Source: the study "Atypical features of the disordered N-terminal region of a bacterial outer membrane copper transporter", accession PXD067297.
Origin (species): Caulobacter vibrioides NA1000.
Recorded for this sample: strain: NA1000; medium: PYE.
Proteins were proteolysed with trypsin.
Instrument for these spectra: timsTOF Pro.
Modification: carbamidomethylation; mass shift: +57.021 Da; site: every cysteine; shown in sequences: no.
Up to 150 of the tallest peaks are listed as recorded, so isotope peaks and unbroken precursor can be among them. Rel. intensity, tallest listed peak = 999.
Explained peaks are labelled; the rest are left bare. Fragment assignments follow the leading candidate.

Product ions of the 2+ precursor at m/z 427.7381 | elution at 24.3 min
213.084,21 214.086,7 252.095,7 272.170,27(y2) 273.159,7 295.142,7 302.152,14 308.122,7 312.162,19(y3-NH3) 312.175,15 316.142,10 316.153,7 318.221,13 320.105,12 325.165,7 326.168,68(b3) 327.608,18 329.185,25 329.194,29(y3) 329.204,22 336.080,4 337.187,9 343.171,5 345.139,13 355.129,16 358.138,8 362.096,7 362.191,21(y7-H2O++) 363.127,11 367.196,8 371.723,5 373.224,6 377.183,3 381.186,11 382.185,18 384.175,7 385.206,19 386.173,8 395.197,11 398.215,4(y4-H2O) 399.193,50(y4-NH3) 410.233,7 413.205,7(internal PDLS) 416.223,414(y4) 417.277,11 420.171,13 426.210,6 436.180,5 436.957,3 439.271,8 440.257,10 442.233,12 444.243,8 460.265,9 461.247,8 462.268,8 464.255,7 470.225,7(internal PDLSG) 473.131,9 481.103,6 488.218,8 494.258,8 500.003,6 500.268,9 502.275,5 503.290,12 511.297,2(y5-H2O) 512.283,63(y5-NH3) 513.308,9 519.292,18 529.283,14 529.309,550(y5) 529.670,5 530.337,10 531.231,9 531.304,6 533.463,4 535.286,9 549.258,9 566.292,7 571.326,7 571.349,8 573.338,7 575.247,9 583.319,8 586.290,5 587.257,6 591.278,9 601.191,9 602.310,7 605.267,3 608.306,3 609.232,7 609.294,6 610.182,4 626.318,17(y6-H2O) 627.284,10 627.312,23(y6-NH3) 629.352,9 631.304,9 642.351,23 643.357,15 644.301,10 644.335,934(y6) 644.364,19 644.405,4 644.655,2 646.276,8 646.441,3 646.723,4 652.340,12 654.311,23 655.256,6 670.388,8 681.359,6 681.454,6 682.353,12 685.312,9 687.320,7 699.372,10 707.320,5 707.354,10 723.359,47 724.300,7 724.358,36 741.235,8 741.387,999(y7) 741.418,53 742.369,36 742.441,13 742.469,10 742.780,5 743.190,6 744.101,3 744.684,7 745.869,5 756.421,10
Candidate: IPDLSGPR [0.99]
Modifications: none; Cleavages seen: 6 of 7; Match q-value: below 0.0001; From protein: Vegetatible incompatibility protein HET-E-1 (CCNA_00326, A0A0H3C517); Organism: Caulobacter vibrioides; Precursor neutral mass: 853.462 Da; Order not shown by the fragments: P7-R8